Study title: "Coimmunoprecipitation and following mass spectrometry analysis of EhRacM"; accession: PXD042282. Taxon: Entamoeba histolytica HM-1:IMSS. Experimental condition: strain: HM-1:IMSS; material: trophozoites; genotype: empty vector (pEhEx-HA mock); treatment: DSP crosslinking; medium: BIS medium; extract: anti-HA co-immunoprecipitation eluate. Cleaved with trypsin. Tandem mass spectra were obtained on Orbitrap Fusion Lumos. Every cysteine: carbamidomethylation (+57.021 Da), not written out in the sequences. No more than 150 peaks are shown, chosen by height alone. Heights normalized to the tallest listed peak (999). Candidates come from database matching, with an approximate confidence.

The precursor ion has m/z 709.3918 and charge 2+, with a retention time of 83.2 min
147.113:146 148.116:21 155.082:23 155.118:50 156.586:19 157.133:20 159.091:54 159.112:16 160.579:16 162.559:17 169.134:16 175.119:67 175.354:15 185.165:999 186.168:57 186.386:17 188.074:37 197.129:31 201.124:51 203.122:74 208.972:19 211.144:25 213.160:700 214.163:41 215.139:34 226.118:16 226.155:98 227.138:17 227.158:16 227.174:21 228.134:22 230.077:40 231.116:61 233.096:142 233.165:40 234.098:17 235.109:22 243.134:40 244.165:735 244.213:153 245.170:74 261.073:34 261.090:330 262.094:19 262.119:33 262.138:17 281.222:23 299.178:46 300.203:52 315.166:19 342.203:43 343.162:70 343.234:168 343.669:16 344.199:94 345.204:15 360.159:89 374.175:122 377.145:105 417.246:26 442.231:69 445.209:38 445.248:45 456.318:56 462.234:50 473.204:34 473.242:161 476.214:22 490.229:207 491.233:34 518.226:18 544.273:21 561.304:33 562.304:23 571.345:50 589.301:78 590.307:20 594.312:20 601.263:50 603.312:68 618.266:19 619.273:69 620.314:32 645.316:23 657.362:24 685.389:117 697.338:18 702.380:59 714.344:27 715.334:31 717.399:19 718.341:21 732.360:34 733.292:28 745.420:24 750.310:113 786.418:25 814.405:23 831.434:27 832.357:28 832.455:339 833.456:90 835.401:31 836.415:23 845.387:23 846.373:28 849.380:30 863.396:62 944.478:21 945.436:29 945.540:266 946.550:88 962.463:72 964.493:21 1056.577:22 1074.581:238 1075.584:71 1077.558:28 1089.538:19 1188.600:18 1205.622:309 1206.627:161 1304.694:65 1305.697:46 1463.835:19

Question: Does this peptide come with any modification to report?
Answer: No reportable modification.

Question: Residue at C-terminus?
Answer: Lysine, written K.

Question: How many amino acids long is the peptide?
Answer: A total of 12 residues.

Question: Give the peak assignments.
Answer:
mz,ion
147.113,y1+
148.116,y1+ M+1
169.134,int. VP-CO
185.165,a2+
186.168,a2+ M+1
197.129,int. VP
203.122,int. VM-CO
213.160,b2+
214.163,b2+ M+1
215.139,int. EL-CO
226.155,y2-H2O+
227.138,y2-NH3+
227.158,y2-H2O+ M+1
230.077,int. ND
231.116,int. VM
233.096,int. ME-CO
234.098,int. ME-CO M+1
243.134,int. EL
244.165,y2+
245.170,y2+ M+1
261.090,int. ME
262.094,int. ME M+1
262.119,int. FN
343.162,int. NDI
343.234,y3+
344.199,b3+
345.204,b3+ M+1
360.159,int. VME
374.175,int. MEL
377.145,int. FND
442.231,int. NDIV
445.248,a4+
456.318,y4+
473.242,b4+
490.229,int. LFND
491.233,int. LFND M+1
571.345,y5+
594.312,y10-H2O++
603.312,y10++
685.389,y6+
832.455,y7+
833.456,y7+ M+1
945.436,b8-NH3+
945.540,y8+
946.550,y8+ M+1
962.463,b8+
1056.577,y9-H2O+
1074.581,y9+
1075.584,y9+ M+1
1188.600,y10-NH3+
1205.622,y10+
1206.627,y10+ M+1
1304.694,y11+
1305.697,y11+ M+1

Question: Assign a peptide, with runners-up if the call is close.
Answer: IVMELFNDIVPK
Estimated probability: 99%